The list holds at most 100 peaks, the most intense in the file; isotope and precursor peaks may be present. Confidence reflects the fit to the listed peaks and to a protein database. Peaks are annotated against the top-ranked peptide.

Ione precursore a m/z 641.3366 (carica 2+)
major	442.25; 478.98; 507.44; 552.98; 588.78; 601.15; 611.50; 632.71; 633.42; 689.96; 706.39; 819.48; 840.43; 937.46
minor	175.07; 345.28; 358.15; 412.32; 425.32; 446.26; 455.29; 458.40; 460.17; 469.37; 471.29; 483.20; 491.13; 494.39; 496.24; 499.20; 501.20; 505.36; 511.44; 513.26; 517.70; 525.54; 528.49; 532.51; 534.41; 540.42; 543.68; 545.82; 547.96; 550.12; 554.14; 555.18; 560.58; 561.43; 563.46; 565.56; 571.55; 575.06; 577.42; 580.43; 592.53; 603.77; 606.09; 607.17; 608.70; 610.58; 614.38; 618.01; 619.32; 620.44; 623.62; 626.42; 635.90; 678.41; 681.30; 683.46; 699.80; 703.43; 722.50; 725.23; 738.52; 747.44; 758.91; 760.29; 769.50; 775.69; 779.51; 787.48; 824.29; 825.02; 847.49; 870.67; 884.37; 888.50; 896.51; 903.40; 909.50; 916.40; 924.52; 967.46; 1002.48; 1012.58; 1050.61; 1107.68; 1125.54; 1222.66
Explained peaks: {"175.07": "y1", "345.28": "y3", "425.32": "b4-NH3", "442.25": "b4", "496.24": "b5-NH3", "513.26": "b5", "561.43": "y5", "614.38": "y6-H2O", "632.71": "p-H2O++", "703.43": "b7-H2O", "769.50": "y7", "840.43": "y8", "909.50": "a9", "937.46": "b9", "1012.58": "y10", "1050.61": "b10", "1107.68": "b11", "1125.54": "y11"}
Candidate: RLGDAHASELGR (99%)
Calculated mass: 1280.6585 Da | Cleavages seen: 8 of 11 | Precursor neutral mass: 1280.659 Da | Order not shown by the fragments: G3-D4, H6-A7, S8-E9

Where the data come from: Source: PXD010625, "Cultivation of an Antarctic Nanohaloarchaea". Experimental condition: run type: fraction series; organism: Candidatus Nanohaloarchaeum antarcticus with Halorubrum lacusprofundi (enrichment co-culture); material: cells (whole cell protein extract); extract: SDS-PAGE gel slice, in-gel trypsin digest; fraction: gel slice below 52 kDa. The digesting enzyme was trypsin. Measurements were performed with Orbitrap Fusion Lumos as the instrument. MS2 resolution: low (0.5 m/z tolerance).